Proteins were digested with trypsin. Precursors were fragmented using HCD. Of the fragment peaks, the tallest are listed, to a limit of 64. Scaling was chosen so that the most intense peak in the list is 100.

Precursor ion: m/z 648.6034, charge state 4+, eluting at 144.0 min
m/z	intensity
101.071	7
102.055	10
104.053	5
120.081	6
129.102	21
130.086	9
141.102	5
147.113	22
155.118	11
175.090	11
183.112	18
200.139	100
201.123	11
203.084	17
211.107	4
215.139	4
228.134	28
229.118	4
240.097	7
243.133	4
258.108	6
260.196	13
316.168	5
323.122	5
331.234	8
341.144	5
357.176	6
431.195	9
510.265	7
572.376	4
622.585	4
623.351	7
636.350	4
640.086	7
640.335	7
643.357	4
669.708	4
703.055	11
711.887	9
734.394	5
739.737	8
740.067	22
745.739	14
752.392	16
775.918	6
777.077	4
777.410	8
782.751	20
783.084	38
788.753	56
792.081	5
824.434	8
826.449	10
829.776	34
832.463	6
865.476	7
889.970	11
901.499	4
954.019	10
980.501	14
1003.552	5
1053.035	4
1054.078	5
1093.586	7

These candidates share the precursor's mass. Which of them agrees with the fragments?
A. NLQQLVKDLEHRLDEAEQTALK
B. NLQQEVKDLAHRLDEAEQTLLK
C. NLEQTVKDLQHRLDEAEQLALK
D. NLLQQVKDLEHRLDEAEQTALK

C = NLEQTVKDLQHRLDEAEQLALK. Count the b and y ions that match: 6 for A, 5 for B, 20 for C and 6 for D.

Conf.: confident
Peak identities: imm(Q) 101.07; imm(E) 102.06; y_1-H2O 129.10; y_1-NH3 130.09; y_1 147.11; internal-TV-H2O 183.11; a_2 200.14; internal-TV 201.12; b_2-NH3 211.11; internal-LE-CO 215.14; b_2 228.13; internal-DL 229.12; internal-EQ-H2O 240.10; internal-LE 243.13; internal-EQ 258.11; y_2 260.20; y_3 331.23; b_3 357.18; y_5 572.38; y_16+++ 636.35; y_11++ 643.36; y_18+++ 703.06; y_12++ 711.89; y_19+++ 745.74; y_13++ 775.92; y_20+++ 788.75; y_21+++ 826.45; y_14++ 832.46; y_15++ 889.97; y_8 901.50; y_16++ 954.02; y_17++ 1003.55; y_18++ 1054.08